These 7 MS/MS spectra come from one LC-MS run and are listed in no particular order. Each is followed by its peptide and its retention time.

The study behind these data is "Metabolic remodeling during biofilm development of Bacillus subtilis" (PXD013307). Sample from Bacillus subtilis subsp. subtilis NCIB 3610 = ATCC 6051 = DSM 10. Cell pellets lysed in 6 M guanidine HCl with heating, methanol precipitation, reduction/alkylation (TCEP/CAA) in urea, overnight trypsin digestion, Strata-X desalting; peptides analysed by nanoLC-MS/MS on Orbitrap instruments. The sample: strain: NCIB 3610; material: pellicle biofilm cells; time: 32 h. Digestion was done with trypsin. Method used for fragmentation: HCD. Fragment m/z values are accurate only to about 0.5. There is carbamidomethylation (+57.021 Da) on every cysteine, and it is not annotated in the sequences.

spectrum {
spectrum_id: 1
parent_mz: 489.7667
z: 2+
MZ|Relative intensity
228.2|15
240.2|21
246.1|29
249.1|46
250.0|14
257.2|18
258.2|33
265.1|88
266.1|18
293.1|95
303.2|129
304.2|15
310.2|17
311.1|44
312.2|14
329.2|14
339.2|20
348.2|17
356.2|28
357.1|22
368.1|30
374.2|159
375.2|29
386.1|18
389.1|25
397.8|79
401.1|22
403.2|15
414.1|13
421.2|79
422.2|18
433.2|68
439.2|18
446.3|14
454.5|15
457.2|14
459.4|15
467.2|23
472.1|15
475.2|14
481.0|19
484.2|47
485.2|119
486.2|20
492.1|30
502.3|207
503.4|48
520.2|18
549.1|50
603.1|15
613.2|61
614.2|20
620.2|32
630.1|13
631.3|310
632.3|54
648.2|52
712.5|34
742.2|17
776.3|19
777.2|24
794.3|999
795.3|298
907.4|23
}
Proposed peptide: AIYEQAGVK (0.99)
Identified fragments: 794.3 y7, 631.3 y6, 795.3 y7 13C, 502.3 y5, 374.2 y4, 303.2 y3, 485.2 y5-NH3, 397.8 y7 2+, 613.2 y6-H2O, 632.3 y6 13C, 503.4 y5 13C, 484.2 y5-H2O, 375.2 y4 13C, 246.1 y2, 356.2 y4-H2O, 777.2 y7-NH3, 907.4 y8, 486.2 y5-NH3 13C
Recorded at 22.8 min

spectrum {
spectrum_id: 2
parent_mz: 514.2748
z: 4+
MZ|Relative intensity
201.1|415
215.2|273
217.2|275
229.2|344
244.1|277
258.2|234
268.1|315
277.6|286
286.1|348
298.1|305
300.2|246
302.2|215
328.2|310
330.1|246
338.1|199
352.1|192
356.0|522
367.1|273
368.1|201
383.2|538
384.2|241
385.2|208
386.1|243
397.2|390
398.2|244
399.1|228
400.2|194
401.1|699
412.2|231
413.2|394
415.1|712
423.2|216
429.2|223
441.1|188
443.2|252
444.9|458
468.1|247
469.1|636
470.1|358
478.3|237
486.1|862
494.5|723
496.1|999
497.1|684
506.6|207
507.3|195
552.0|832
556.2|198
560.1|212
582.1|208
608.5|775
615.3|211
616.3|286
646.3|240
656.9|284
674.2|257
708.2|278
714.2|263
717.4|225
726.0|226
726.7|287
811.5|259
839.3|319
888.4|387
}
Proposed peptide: SMHLISGLLDVDVNHYLK (0.99)
Identified fragments: 552.0 y9 2+, 608.5 y10 2+, 469.1 b4, 356.0 b3, 888.4 y7, 839.3 b8, 328.2 a3, 708.2 b7-H2O, 674.2 y5, 423.2 y3, 560.1 y4, 582.1 b5, 338.1 b3-H2O or y5 2+
Recorded at 52.9 min

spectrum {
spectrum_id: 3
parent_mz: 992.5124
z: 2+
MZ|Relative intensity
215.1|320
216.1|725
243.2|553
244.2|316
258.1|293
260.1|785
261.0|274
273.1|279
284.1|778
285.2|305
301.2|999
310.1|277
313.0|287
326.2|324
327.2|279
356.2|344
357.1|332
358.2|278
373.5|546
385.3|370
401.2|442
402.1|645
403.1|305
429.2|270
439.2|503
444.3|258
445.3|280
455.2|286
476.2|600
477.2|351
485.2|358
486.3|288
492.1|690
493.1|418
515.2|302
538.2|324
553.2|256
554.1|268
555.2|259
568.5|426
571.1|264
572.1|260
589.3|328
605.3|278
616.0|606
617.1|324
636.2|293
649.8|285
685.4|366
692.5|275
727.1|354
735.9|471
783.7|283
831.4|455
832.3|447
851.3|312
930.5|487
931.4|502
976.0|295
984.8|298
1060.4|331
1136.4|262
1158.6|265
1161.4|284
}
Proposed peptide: DVWNTPNNIVNQLSELK (0.99)
Identified fragments: 260.1 y2, 476.2 y4, 930.5 y8, 831.4 y7, 401.2 b3, 589.3 y5, 215.1 b2, 515.2 b4, 636.2 y11 2+, 1136.4 b10-NH3
Recorded at 58.5 min

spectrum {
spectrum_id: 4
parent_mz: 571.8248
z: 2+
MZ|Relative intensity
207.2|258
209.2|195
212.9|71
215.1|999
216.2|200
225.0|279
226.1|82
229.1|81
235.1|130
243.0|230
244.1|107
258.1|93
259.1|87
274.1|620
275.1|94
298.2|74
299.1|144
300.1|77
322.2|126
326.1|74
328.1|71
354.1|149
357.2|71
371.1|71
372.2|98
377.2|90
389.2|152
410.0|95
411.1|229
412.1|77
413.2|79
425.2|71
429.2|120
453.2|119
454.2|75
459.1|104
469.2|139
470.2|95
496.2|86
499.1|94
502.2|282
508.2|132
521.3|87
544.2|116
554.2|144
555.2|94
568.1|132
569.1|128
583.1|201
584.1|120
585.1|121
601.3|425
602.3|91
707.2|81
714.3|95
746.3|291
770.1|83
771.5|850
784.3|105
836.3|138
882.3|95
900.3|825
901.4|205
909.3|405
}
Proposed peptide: EIEGLVIDVR (0.99)
Identified fragments: 215.1 a2, 771.5 y7, 900.3 y8, 274.1 y2, 601.3 y5, 502.2 y4, 225.0 b2-H2O, 243.0 b2, 411.1 b4-H2O, 901.4 y8 13C, 389.2 y3, 354.1 b3-H2O, 429.2 b4, 372.2 b3, 714.3 y6, 602.3 y5 13C, 412.1 b4-H2O 13C, 371.1 y3-H2O
Recorded at 44.7 min

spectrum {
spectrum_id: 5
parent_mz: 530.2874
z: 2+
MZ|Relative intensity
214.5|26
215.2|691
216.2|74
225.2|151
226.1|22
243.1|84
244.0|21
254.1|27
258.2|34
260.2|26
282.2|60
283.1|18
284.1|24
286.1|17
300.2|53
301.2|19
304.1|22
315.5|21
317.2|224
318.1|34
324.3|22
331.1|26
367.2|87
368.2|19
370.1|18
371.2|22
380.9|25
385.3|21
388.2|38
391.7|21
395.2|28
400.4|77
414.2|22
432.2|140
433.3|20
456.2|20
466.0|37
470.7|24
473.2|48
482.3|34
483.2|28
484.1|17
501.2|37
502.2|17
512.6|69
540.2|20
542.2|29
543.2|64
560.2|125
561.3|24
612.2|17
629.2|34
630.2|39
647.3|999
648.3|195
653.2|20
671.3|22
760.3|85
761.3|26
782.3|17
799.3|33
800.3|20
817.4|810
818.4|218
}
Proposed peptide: EIGLSQDGLK (0.99)
Identified fragments: 647.3 y6, 817.4 y8, 215.2 a2, 317.2 y3, 818.4 y8 13C, 648.3 y6 13C, 225.2 b2-H2O, 432.2 y4, 560.2 y5, 760.3 y7, 243.1 b2, 543.2 y5-NH3, 282.2 b3-H2O, 629.2 y6-H2O, 482.3 b5-H2O, 799.3 y8-H2O, 542.2 y5-H2O, 395.2 b4-H2O, 260.2 y2, 761.3 y7 13C, 561.3 y5 13C, 414.2 y4-H2O, 385.3 a4, 433.3 y4 13C, 782.3 b8-H2O
Recorded at 31.7 min

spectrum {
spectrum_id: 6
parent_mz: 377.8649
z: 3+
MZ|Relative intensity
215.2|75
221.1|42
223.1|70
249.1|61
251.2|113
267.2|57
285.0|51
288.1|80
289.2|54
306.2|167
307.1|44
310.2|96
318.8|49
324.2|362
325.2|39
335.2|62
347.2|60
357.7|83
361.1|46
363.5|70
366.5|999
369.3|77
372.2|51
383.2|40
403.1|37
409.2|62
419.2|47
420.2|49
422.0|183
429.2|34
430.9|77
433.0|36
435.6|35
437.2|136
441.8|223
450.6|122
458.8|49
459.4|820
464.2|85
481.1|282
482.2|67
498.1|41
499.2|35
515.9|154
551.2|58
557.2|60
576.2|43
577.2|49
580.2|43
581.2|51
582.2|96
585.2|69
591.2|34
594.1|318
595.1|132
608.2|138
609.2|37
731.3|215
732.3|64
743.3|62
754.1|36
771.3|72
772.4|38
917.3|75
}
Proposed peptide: TIGEHLNGYK (0.99)
Identified fragments: 366.5 y6 2+, 459.4 y8 2+, 594.1 y5, 481.1 y4, 731.3 y6, 515.9 y9 2+, 595.1 y5 13C, 310.2 y2, 464.2 y4-NH3, 917.3 y8, 215.2 b2, 482.2 y4 13C, 732.3 y6 13C
Recorded at 21.9 min

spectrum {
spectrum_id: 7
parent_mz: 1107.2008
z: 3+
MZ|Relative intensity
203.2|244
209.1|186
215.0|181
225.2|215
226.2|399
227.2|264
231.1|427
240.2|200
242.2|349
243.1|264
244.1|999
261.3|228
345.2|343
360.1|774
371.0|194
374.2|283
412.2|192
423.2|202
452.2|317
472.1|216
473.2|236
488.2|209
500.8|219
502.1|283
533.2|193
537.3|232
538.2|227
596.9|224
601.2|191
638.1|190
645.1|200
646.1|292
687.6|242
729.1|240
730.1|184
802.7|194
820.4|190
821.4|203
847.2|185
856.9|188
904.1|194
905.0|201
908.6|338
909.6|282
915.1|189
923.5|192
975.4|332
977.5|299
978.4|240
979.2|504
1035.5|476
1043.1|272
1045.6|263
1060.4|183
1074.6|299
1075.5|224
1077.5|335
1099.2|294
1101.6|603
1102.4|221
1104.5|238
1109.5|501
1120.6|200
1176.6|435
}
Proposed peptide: VSLGDKEFEDAVTIHADQIFEAMQNGETPK (0.99)
Identified fragments: 244.1 y2, 1035.5 b19 2+, 226.2 y2-H2O, 345.2 y3, 908.6 y16 2+, 975.4 y9, 977.5 a9, 646.1 b12 2+, 1104.5 y10, 472.1 b5, 488.2 y9 2+, 821.4 b15 2+, 1120.6 b10, 645.1 y6, 856.9 b16 2+
Recorded at 57.5 min